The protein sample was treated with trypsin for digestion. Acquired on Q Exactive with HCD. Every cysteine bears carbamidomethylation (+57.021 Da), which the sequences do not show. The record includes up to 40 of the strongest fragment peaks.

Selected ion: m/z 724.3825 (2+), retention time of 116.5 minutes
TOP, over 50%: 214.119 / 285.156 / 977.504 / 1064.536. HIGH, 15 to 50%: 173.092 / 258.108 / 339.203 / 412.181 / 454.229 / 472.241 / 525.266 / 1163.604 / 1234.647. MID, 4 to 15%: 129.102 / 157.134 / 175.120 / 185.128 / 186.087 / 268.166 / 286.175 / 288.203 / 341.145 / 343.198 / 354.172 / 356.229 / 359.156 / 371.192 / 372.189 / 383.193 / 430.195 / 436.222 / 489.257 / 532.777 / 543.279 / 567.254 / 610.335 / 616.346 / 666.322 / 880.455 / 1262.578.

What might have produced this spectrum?
VNAVSPTYAQEIR
Posterior probability: 0.99

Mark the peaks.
[(1064.536, "y9"), (285.156, "b3"), (977.504, "y8"), (214.119, "b2"), (258.108, "internal-QE"), (1163.604, "y10"), (454.229, "b5-NH3"), (1234.647, "y11"), (489.257, "y8(2+)"), (371.192, "internal-QEI"), (175.120, "y1"), (372.189, "internal-NAVS"), (288.203, "y2"), (186.087, "internal-NA"), (616.346, "y5"), (880.455, "y7"), (532.777, "y9(2+)")]

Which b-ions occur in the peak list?
b2 and b3.

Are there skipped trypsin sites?
No missed cleavages.

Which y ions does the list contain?
y1, y2, y5, y7, y8, y9, y10 and y11.